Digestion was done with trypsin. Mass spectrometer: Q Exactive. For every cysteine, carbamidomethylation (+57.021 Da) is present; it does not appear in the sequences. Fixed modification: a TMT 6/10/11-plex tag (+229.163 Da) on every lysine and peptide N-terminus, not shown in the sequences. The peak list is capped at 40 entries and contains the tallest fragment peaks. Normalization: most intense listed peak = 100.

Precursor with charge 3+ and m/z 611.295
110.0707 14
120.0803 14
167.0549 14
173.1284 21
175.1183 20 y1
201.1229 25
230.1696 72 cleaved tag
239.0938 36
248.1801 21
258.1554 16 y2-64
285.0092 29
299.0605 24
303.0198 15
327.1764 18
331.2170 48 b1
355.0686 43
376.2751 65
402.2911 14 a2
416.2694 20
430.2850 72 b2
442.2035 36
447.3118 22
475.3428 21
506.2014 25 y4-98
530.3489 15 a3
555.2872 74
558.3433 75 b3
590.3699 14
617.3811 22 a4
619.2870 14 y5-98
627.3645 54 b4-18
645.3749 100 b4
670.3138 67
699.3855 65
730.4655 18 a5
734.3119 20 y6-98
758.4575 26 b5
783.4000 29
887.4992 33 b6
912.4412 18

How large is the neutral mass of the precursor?
The calculation (m/z − 1.00728) × 3 returns 1830.863 Da.

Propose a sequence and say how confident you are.
TVQSLEIDLDS[Phospho]M[Oxidation]R
Posterior probability: 0.99

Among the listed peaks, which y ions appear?
y1.

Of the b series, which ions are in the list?
b1, b2, b3, b4, b5 and b6.

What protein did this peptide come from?
Keratin, type I cytoskeletal 18 (KRT18, P05783), residues 302 to 314.